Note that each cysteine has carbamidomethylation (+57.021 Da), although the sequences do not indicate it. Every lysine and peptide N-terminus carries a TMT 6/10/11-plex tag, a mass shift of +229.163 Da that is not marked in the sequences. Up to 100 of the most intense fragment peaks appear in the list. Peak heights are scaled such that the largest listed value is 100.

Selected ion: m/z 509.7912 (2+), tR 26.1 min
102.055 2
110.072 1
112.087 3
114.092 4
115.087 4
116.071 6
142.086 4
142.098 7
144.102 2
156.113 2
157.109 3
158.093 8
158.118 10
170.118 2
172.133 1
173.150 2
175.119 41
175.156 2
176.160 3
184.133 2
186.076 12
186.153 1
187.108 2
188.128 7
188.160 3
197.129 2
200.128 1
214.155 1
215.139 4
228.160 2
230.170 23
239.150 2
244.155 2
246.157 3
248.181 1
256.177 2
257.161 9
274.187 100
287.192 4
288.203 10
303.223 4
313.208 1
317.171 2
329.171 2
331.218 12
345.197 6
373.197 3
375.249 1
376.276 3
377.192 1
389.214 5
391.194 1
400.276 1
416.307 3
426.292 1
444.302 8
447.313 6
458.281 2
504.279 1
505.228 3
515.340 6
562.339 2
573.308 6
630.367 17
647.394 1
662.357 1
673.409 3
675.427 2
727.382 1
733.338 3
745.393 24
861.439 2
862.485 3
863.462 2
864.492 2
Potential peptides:
* TLADDVR | 98%
Modified residues: only the fixed ones
Monoisotopic mass: 1017.5658 Da
Precursor error: +2.0 ppm
Intensity explained: 61%
Bond coverage: 6 of 6
From protein: Protein diaphanous homolog 2 (Diaph2, K4PWM5)
Species: Mus musculus
Measured neutral mass: 1017.568 Da
Order not fixed by the main ion series: none
Ions assigned: 112.087 -> imm. R-NH3, 157.109 -> y1-H2O, 158.093 -> y1-NH3, 175.119 -> y1, 230.170 -> cleaved tag, 256.177 -> y2-H2O, 257.161 -> y2-NH3, 274.187 -> y2, 303.223 -> a1, 331.218 -> b1, 389.214 -> y3, 416.307 -> a2, 426.292 -> b2-H2O, 444.302 -> b2, 515.340 -> b3, 630.367 -> b4, 727.382 -> b5-H2O, 745.393 -> b5

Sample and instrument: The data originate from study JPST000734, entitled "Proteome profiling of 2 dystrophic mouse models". The sample analysed here came from Mus musculus. Conditions of this sample: strain: C57BL/6 background; material: tibialis anterior muscle; health: mixed: healthy and Duchenne muscular dystrophy models; multiplexed genotypes: wild type, mdx, mdx52 (3 mice each); fraction: IEF fraction 25. Enzymatic digestion was performed using trypsin. The mass spectrometer used was Q Exactive, with HCD as the fragmentation method.